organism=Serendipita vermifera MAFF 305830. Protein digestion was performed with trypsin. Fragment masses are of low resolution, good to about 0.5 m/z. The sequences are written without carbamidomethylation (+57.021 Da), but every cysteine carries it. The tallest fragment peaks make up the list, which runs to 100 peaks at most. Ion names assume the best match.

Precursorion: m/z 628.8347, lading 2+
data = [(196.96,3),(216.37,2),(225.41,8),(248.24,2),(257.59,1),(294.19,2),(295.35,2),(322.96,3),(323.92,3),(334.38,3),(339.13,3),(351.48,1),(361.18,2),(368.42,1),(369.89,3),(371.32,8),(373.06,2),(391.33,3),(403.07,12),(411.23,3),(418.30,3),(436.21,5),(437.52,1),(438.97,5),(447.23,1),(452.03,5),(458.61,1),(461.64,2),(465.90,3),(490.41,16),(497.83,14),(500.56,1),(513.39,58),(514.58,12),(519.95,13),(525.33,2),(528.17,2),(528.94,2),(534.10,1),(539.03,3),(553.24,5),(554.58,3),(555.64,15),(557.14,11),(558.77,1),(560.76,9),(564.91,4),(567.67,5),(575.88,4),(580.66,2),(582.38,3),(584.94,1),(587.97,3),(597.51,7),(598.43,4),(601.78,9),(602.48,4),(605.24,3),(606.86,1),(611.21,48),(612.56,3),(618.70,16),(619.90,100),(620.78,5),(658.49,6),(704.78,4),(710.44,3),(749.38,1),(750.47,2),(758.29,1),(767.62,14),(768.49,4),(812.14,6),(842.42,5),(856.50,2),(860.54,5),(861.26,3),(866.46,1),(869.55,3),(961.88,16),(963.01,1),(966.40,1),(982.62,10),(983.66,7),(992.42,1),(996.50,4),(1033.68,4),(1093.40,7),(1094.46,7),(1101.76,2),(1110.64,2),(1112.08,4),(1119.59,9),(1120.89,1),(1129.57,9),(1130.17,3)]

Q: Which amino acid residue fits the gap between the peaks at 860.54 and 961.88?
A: Taking the difference yields 101.34, in agreement with threonine (T), residue mass 101.05.

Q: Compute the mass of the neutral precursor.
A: 1255.655 Da, found by subtracting 1.00728 from the m/z and multiplying the difference by 2.

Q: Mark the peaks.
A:
b2 225.41
b5-18 436.21
y4 490.41
y11^2 560.76
precursor-18^2 619.90
b8 767.62
b8+i 768.49
y8 860.54
y9 961.88
y9+i 963.01
b10 982.62
b10+i 983.66
y11-18 1101.76
y11 1119.59

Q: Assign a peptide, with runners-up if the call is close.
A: HSATGVVDSQKK
Confidence: very high, 99%

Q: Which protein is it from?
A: Hyaluronan/mRNA-binding protein domain-containing protein (M408DRAFT_297738, A0A0C3APM0), residues 132 to 143.

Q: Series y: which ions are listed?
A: y4, y8, y9 and y11.